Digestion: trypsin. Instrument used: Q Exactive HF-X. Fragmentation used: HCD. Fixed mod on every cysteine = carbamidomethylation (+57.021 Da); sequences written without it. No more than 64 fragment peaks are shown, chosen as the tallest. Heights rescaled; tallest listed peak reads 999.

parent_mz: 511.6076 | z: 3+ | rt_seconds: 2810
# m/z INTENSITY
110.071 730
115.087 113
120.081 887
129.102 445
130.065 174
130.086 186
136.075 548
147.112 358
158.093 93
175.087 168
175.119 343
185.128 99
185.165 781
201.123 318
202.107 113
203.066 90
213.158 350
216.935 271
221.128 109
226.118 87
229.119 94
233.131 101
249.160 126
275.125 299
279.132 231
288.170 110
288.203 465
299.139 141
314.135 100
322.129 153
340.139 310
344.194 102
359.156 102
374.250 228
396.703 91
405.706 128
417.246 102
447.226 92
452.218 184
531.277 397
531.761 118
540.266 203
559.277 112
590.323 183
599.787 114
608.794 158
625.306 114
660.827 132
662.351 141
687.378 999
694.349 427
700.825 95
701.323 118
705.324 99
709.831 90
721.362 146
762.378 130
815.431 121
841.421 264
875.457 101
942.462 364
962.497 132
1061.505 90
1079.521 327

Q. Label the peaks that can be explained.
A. y1 +K (147.112); y3 +AR (374.250); y5 +TD (590.323); y6 +P (687.378); y6^2 (344.194); y7 +Q (815.431); y8 +F (962.497); y11^2 +ATD (625.306); y12^2 +A (660.827); b2 +VL (213.158); y1-H2O (129.102); y1-NH3 (130.086); a2 (185.165); int PTD (314.135); int AATD (359.156); immonium F (120.081)

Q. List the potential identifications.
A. VLAATDFQPTDARK
ID confidence: 99%

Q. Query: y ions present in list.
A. y1, y3, y5, y6, y7, y8, y11 and y12.

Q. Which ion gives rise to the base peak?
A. The ion y6 gives the peak at m/z 687.378; it corresponds to the last 6 residues (PTDARK), charge 1+.

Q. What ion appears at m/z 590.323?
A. m/z 590.323: y5, the last 5 residues (TDARK), charge 1+.

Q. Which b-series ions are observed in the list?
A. b2.